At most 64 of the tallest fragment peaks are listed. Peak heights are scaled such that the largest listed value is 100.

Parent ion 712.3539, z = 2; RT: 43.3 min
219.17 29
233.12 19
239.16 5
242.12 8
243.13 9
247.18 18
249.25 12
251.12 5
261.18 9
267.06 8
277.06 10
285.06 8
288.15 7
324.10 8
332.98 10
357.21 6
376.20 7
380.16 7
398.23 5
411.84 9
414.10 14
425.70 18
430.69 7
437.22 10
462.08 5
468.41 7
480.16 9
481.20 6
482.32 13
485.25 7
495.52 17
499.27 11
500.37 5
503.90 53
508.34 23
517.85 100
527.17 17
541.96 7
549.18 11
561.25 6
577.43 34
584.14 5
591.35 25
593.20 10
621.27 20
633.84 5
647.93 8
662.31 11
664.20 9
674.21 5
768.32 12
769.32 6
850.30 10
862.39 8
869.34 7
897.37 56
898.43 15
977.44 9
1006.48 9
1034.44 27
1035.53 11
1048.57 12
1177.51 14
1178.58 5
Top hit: VFEADSLLSEADK (high, 90%)
Mods: none; Elemental formula: C62H98N14O24; Monoisotopic mass: 1422.6878 Da; Share of listed intensity explained: 18%; Cleavages seen: 8 of 12; Observed mass: 1422.693 Da
Identified fragments: 219.17: a2+, 247.18: b2+, 332.98: y3+, 376.20: b3+, 462.08: y4+, 549.18: y5+, 621.27: a6+, 662.31: y6+, 862.39: y8+, 977.44: y9+, 1048.57: y10+, 1177.51: y11+, 1178.58: y11+ M+1

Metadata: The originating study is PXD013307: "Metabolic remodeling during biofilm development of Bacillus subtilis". Sample source (organism): Bacillus subtilis subsp. subtilis NCIB 3610 = ATCC 6051 = DSM 10. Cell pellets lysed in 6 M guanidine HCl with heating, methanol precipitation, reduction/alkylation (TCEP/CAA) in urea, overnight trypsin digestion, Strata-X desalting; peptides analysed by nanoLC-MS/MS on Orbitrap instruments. Sample details: strain: NCIB 3610; material: pellicle biofilm cells; time: 28 h. Proteins were digested with trypsin. Fragmentation mode: HCD. Low-resolution MS/MS; allow 0.5 m/z on fragment masses.